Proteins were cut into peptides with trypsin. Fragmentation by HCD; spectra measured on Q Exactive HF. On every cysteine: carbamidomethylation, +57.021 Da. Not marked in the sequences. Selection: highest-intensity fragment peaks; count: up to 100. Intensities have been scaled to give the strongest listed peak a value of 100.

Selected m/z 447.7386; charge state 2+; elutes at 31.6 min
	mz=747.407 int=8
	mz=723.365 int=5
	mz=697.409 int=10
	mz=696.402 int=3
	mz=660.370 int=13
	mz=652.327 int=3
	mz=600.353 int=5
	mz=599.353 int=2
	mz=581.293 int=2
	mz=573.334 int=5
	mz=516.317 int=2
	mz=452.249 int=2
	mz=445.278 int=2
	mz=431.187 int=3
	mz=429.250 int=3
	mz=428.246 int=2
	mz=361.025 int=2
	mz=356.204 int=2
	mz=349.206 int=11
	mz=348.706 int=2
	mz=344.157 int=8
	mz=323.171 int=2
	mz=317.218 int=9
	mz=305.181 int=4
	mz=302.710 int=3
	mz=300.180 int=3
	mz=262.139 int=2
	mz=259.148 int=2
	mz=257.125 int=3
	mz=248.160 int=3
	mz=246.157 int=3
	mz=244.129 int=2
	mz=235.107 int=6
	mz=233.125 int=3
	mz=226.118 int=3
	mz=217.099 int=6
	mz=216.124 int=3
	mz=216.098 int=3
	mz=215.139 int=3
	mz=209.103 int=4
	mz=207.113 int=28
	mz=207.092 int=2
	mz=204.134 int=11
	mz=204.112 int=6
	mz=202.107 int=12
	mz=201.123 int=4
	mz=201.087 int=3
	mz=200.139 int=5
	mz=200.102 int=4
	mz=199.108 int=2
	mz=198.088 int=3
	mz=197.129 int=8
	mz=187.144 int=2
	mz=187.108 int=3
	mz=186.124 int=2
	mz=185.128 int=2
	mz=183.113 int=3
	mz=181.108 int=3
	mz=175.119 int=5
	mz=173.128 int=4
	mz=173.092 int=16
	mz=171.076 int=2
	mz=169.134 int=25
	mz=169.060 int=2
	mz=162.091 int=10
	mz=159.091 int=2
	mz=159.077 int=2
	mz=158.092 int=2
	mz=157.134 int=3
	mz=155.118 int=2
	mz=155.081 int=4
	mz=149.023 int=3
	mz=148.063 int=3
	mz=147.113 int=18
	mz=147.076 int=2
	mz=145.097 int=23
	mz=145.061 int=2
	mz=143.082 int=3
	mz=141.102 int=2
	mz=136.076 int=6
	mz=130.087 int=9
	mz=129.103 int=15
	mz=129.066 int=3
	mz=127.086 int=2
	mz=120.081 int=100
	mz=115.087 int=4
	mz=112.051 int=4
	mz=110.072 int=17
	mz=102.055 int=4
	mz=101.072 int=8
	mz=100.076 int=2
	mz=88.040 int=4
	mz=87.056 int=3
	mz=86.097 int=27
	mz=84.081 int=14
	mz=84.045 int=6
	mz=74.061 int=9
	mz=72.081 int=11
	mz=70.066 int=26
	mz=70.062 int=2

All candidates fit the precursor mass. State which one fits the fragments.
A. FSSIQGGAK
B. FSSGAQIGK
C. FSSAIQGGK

B, that is, FSSGAQIGK.

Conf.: 99%
Matched peaks: 147.113 (y1), 204.134 (y2), 317.218 (y3), 445.278 (y4), 516.317 (y5), 573.334 (y6), 660.370 (y7), 747.407 (y8), 235.107 (b2), 129.103 (y1-H2O), 130.087 (y1-NH3), 186.124 (y2-H2O), 187.108 (y2-NH3), 428.246 (y4-NH3), 217.099 (b2-H2O), 207.113 (a2), 198.088 (SGA-H2O internal), 216.098 (SGA internal), 257.125 (GAQ internal), 344.157 (SGAQ internal), 84.045 (Q-NH3 immonium), 84.081 (K-NH3 immonium), 86.097 (L/I immonium), 101.072 (Q immonium), 120.081 (F immonium)